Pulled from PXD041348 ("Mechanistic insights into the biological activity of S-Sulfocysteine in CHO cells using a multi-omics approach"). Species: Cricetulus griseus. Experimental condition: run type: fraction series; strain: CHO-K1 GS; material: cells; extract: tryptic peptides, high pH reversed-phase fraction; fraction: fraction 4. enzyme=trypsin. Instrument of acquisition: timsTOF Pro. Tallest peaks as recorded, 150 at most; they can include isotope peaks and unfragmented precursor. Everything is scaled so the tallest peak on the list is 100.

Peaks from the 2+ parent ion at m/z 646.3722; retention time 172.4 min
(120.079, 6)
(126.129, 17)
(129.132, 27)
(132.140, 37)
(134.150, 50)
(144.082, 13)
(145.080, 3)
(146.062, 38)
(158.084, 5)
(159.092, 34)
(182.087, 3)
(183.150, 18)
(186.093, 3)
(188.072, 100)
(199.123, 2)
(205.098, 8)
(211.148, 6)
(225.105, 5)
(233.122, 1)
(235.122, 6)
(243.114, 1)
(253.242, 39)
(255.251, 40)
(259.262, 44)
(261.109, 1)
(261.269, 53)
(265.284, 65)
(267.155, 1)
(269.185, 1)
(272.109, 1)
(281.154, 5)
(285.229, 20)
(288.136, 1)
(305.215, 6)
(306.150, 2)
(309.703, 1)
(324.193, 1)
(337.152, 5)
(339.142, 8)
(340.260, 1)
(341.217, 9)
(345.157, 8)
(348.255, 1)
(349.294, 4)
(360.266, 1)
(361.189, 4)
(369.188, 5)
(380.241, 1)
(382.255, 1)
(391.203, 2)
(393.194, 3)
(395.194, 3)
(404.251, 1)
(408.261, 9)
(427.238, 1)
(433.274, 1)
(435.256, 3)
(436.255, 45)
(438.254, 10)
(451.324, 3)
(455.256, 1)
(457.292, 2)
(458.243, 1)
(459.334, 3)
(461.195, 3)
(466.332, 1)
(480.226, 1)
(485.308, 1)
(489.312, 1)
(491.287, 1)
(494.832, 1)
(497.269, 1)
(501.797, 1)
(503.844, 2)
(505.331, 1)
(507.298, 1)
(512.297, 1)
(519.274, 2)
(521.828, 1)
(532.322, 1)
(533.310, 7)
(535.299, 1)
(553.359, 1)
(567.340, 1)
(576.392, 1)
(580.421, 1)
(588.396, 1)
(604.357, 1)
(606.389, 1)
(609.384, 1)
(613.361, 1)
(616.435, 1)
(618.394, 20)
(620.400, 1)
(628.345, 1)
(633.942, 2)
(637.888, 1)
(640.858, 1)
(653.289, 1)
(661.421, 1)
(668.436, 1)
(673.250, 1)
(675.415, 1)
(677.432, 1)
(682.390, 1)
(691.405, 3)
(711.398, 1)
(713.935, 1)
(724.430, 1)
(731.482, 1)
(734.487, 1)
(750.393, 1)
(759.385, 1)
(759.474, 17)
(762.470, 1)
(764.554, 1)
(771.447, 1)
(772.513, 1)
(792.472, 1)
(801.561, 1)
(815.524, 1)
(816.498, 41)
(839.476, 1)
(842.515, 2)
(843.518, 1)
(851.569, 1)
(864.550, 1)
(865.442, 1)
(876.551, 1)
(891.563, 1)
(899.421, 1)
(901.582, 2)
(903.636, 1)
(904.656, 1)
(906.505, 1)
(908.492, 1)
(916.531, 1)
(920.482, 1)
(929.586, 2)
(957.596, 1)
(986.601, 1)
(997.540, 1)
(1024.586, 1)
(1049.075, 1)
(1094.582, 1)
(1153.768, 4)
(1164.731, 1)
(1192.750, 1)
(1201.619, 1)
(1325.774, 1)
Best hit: [TMTpro]-MPILGLGTW, probability 0.85; or [TMTpro]-MPLIGLGTW, probability 0.10
Mods: a TMTpro tag on the N-terminus; Formula: C55[13C]7H99N11[15N]2O14S; Monoisotopic mass: 1290.7331 Da; Explained intensity: 36%; Neutral mass: 1290.730 Da; Order not shown by the fragments: none
Marked peaks (first sequence): 134.15 [tag reporter], 436.26 [b1], 816.50 [b5], 132.14 [tag reporter], 159.09 [imm W], 129.13 [tag reporter], 618.39 [a3], 126.13 [tag reporter], 759.47 [b4], 408.26 [a1], 341.22 [internal LGLG], 345.16 [y3-H2O], 205.10 [y1], 533.31 [b2], 305.22 [intact tag], 929.59 [b6], 306.15 [y2], 731.48 [a4], 628.35 [y6-H2O], 288.14 [y2-H2O], 458.24 [y4-H2O], 986.60 [b7]